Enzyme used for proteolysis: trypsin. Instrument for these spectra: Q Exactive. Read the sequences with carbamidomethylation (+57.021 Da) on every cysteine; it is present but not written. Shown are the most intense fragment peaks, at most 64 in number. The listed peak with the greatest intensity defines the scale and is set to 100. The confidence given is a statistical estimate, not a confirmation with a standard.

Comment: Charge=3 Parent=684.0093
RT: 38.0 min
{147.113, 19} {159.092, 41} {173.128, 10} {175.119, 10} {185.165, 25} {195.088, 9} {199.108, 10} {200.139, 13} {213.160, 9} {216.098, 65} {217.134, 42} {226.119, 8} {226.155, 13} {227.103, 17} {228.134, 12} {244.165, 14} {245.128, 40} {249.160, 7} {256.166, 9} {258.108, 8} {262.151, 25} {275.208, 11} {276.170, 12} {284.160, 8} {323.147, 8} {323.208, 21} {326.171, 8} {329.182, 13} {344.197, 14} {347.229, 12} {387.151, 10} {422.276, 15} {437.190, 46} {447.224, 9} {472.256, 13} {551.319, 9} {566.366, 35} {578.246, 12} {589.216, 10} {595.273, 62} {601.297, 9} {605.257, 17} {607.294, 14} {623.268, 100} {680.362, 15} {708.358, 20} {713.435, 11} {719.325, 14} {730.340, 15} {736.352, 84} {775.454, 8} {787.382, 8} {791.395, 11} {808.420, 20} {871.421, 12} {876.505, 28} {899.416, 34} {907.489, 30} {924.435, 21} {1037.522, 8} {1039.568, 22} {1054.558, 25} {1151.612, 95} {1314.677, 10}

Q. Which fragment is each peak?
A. y(1) +K 147.113 | y(2) +K 275.208 | y(3) +F 422.276 | y(4) +E 551.319 | y(5) +E 680.362 | y(6) +Q 808.420 | y(7) +V 907.489 | y(8) +F 1054.558 | y(9) +P 1151.612 | y(10) +Y 1314.677 | b(2) +HG 195.088 | b(3) +Q 323.147 | b(4) +N 437.190 | b(5) +W 623.268 | b(6) +L 736.352 | b(7) +Y 899.416 | y(6)-NH3 791.395 | y(8)-NH3 1037.522 | b(5)-H2O 605.257 | b(6)-NH3 719.325 | a(5) 595.273 | a(6) 708.358 | a(7) 871.421 | VQ-CO internal 200.139 | PF-CO internal 217.134 | VQ internal 228.134 | PF internal 245.128 | QE internal 258.108 | FK internal 276.170 | PFV internal 344.197 | QEE internal 387.151 | PFVQ internal 472.256 | PFVQE internal 601.297 | PFVQEE internal 730.340 | imm W 159.092

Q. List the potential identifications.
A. HGQNWLYPFVQEEFKK
Reliability: near certain

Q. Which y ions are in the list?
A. y1, y2, y3, y4, y5, y6, y7, y8, y9 and y10.